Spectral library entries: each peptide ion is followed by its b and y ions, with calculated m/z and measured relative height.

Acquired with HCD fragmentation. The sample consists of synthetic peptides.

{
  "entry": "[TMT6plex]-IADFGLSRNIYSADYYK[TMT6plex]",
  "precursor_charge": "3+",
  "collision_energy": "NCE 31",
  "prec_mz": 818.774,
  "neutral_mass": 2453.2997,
  "ms2": [[819.446,100,"b13++"],[529.318,6,"b3"],[876.960,6,"b14++"],[963.502,6,"y14++"],[702.402,5,"y3"],[343.254,2,"b1"],[376.276,2,"y1"],[1056.534,2,"y16++"],[539.339,1,"y2"],[545.316,1,"b8++"],[975.498,1,"y6"]]
}

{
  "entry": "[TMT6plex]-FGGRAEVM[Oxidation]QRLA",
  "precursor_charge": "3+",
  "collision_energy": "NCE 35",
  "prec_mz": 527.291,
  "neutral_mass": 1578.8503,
  "ms2": [[324.195,100,"b4++"],[424.235,100,"b6++"],[473.769,67,"b7++"],[487.299,67,"y4"],[547.287,67,"b8++"],[491.282,33,"b3"],[634.334,33,"y5"]]
}

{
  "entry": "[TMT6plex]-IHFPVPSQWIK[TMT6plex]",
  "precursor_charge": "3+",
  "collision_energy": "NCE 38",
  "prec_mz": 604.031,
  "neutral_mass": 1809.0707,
  "ms2": [[376.276,100,"y1"],[627.382,99,"b3"],[480.313,89,"b2"],[489.360,79,"y2"],[314.194,58,"b3++"],[675.439,52,"y3"],[362.721,38,"b4++"],[823.503,33,"b5"],[412.255,31,"b5++"],[987.582,30,"y6"],[343.254,27,"b1"],[890.530,14,"y5"],[494.295,13,"y6++"],[724.434,12,"b4"],[240.660,11,"b2++"],[803.498,8,"y4"],[245.184,2,"y2++"],[402.252,2,"y4++"],[504.297,2,"b7++"],[568.327,2,"b8++"],[1007.588,1,"b7"],[1135.646,1,"b8"]]
}

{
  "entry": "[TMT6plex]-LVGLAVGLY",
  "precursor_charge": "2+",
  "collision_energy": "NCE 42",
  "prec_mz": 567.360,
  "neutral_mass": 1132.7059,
  "ms2": [[683.465,100,"b5"],[612.428,79,"b4"],[499.344,40,"b3"],[839.555,36,"b7"],[782.534,19,"b6"],[182.081,18,"y1"],[343.254,18,"b1"],[442.323,15,"b2"],[295.165,1,"y2"]]
}

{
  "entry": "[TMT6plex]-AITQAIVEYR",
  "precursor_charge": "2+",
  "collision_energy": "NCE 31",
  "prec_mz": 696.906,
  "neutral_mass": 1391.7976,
  "ms2": [[338.182,100,"y2"],[301.207,33,"b1"],[175.119,27,"y1"],[414.291,20,"b2"],[714.435,20,"b5"],[827.519,13,"b6"],[1055.630,13,"b8"],[515.339,7,"b3"],[643.398,7,"b4"],[926.587,7,"b7"],[979.521,7,"y8"]]
}

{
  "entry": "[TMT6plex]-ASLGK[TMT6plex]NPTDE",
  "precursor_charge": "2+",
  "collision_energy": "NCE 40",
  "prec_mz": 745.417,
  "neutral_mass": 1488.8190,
  "ms2": [[515.326,100,"b6++"],[671.890,91,"b9++"],[501.323,79,"b3"],[301.207,57,"b1"],[388.239,55,"b2"],[458.305,33,"b5++"],[461.188,23,"y4"],[558.345,21,"b4"],[614.377,20,"b8++"],[989.510,16,"y7"],[1189.626,14,"y9"],[563.853,12,"b7++"],[1029.646,9,"b6"],[1102.594,6,"y8"],[364.135,5,"y3"],[575.231,5,"y5"],[932.489,5,"y6"],[263.087,4,"y2"],[915.603,4,"b5"],[148.060,2,"y1"]]
}

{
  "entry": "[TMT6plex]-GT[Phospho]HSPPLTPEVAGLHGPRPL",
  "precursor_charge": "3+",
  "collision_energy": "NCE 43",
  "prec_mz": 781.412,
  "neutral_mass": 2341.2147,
  "ms2": [[539.330,100,"y5"],[1242.695,66,"y12"],[676.389,62,"y6"],[395.178,49,"b5++"],[229.155,47,"y2"],[917.532,46,"y9"],[846.494,44,"y8"],[692.297,39,"b4"],[287.192,38,"b1"],[346.652,35,"b4++"],[303.136,33,"b3++"],[482.309,33,"y4"],[1016.600,32,"y10"],[468.206,26,"b2"],[605.265,24,"b3"],[338.698,22,"y6++"],[1145.643,18,"y11"],[789.473,10,"y7"],[1343.743,10,"y13"],[999.486,9,"b7"],[459.269,7,"y9++"],[443.705,5,"b6++"],[672.375,5,"y13++"],[270.169,4,"y5++"]]
}

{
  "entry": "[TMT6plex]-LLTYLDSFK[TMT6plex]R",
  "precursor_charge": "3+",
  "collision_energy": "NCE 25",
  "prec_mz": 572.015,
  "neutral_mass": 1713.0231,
  "ms2": [[383.742,100,"y4++"],[175.119,8,"y1"],[343.254,6,"b1"],[456.338,4,"b2"],[557.386,4,"b3"],[441.256,2,"y5++"],[340.226,1,"y3++"],[579.329,1,"y7++"]]
}

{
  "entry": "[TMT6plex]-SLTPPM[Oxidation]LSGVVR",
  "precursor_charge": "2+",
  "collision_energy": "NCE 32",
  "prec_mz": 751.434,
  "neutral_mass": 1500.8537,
  "ms2": [[531.334,100,"b3"],[430.286,48,"b2"],[175.119,30,"y1"],[317.202,30,"b1"],[971.534,30,"y9"],[1072.582,13,"y10"],[486.271,9,"y9++"],[1185.666,9,"y11"],[630.393,4,"y6"],[872.475,4,"b6"],[1327.749,4,"b11"]]
}

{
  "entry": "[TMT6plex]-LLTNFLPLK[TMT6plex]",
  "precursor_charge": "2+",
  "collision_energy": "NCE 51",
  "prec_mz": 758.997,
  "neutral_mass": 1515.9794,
  "ms2": [[343.254,100,"b1"],[671.429,46,"b4"],[456.338,45,"b2"],[376.276,44,"y1"],[586.413,28,"y3"],[557.386,26,"b3"],[489.360,12,"y2"],[818.497,7,"b5"],[699.497,4,"y4"]]
}

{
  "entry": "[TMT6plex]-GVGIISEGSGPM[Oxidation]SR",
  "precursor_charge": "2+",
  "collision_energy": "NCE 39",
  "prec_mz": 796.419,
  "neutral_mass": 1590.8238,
  "ms2": [[556.366,100,"b4"],[443.282,82,"b3"],[669.450,71,"b5"],[287.192,67,"b1"],[175.119,57,"y1"],[386.260,49,"b2"],[262.151,30,"y2"],[756.482,30,"b6"],[885.524,27,"b7"],[1086.599,27,"b10"],[1029.578,17,"b9"],[942.546,14,"b8"],[707.314,6,"y7"],[923.389,4,"y9"]]
}

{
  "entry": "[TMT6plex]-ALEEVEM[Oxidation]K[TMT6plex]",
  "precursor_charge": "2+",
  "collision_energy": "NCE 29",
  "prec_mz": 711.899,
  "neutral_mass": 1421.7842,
  "ms2": [[301.207,100,"b1"],[543.334,82,"b3"],[672.377,82,"b4"],[900.488,68,"b6"],[414.291,67,"b2"],[771.445,60,"b5"],[523.311,49,"y2"],[376.276,45,"y1"],[652.354,45,"y3"],[751.422,39,"y4"],[880.465,38,"y5"],[1009.507,36,"y6"],[1122.591,35,"y7"]]
}

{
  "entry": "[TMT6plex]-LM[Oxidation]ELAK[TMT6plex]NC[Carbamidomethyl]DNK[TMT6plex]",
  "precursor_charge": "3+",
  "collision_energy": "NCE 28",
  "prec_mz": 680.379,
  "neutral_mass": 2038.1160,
  "ms2": [[490.319,100,"y2"],[775.424,75,"y9++"],[710.903,50,"y8++"],[343.254,25,"b1"],[654.361,25,"y7++"]]
}